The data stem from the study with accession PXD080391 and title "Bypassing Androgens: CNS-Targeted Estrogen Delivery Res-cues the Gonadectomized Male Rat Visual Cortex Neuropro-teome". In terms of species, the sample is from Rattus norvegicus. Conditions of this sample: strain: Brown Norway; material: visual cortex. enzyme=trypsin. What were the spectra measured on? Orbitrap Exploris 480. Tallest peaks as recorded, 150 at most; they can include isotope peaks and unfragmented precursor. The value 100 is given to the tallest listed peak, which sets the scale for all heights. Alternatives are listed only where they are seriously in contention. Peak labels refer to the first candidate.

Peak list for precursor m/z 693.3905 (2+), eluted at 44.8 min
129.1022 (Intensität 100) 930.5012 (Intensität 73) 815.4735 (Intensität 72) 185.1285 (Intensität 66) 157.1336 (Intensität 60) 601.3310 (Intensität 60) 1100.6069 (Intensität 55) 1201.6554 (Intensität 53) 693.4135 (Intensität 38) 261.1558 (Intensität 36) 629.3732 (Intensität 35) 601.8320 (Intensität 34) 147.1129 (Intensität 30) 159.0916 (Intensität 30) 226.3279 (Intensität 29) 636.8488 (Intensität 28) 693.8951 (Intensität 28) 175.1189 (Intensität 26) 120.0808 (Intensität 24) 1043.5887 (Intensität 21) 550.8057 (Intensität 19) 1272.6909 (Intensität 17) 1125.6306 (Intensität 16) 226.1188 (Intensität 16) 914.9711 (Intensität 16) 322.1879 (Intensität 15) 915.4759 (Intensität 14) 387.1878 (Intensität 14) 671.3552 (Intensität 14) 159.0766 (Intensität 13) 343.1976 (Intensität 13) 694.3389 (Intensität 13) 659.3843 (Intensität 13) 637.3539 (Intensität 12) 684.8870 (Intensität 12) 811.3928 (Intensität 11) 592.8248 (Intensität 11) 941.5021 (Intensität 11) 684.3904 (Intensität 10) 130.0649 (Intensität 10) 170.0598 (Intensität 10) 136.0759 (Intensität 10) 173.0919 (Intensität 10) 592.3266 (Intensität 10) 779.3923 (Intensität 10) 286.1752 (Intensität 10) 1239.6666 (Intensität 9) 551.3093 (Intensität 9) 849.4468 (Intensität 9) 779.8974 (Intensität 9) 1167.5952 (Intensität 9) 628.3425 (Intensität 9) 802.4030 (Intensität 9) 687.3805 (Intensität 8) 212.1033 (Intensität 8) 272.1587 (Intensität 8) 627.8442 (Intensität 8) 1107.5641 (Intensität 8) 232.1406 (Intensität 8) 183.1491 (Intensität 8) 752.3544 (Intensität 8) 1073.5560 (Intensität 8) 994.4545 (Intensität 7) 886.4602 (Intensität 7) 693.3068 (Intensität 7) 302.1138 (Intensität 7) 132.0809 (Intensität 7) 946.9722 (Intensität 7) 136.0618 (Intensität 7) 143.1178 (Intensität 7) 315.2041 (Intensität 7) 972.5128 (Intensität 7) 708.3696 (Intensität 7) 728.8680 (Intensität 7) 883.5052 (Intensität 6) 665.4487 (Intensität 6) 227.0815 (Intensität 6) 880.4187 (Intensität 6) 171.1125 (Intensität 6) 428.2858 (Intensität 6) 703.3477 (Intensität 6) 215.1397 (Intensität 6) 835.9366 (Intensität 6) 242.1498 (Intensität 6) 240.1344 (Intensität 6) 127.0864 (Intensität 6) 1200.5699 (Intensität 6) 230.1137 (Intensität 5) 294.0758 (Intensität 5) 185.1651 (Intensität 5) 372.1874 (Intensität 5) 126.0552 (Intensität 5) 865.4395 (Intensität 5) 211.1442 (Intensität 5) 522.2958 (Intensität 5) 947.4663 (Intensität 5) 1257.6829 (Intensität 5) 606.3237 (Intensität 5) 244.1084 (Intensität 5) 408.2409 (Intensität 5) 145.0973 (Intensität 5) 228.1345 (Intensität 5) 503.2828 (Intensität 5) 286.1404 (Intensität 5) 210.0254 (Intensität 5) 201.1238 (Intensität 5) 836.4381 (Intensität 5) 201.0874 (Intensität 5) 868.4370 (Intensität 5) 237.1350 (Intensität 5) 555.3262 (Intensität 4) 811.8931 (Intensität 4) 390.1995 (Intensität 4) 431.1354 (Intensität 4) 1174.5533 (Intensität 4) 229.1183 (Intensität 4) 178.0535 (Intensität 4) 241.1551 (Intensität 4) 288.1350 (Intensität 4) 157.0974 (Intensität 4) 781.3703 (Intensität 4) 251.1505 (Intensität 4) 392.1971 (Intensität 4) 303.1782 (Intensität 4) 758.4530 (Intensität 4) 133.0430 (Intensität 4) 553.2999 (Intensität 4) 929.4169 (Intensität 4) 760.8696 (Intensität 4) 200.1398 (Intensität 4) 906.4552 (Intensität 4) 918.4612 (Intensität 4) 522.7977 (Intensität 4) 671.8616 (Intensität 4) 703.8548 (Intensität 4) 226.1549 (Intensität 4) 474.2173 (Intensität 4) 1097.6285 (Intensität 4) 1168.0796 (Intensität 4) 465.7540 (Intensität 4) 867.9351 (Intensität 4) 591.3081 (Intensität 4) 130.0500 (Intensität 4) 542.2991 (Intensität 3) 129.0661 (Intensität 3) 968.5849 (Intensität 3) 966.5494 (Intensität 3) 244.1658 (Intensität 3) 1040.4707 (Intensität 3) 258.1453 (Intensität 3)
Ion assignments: 129.1022 y1-H2O, 143.1178 int GL-CO, 145.0973 int AT-CO, 147.1129 y1, 157.0974 int GV, 157.1336 a2, 159.0766 int TG, 171.1125 int GL, 173.0919 int AT, 185.1285 b2, 201.1238 int LD-CO, 212.1033 int ATG-H2O, 229.1183 int LD, 230.1137 int ATG, 261.1558 y2, 272.1587 int TGL, 286.1404 int GLD, 286.1752 b3, 315.2041 a4, 343.1976 b4, 372.1874 y3-H2O, 387.1878 int TGLD, 390.1995 y3, 408.2409 y7(2+), 465.7540 y8(2+), 503.2828 y4, 522.2958 y9(2+), 522.7977 y9(2+) M+1, 542.2991 y10-NH3(2+), 550.8057 y10(2+), 551.3093 y10(2+) M+1, 553.2999 b6-H2O, 592.3266 y11-H2O(2+), 592.8248 y11-H2O(2+) M+1, 601.3310 y11(2+), 601.8320 y11(2+) M+1, 627.8442 y12-H2O(2+), 628.3425 y12-H2O(2+) M+1, 636.8488 y12(2+), 637.3539 y12(2+) M+1, 659.3843 y5, 684.3904 p-H2O(2+), 684.8870 p-H2O(2+) M+1, 758.4530 y6, 815.4735 y7, 883.5052 b9, 930.5012 y8, 1043.5887 y9, 1097.6285 a11, 1100.6069 y10, 1125.6306 b11, 1201.6554 y11, 1239.6666 b12, 1272.6909 y12
Top hit: LATGLDGVRIENK, 99%
PTMs: none
Formula: C59H104N18O20
Error: -0.7 ppm
Bond coverage: 12 of 12
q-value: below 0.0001
Source protein: Opioid-binding protein/cell adhesion molecule (Opcml, P32736)
Stretches of unproven order: none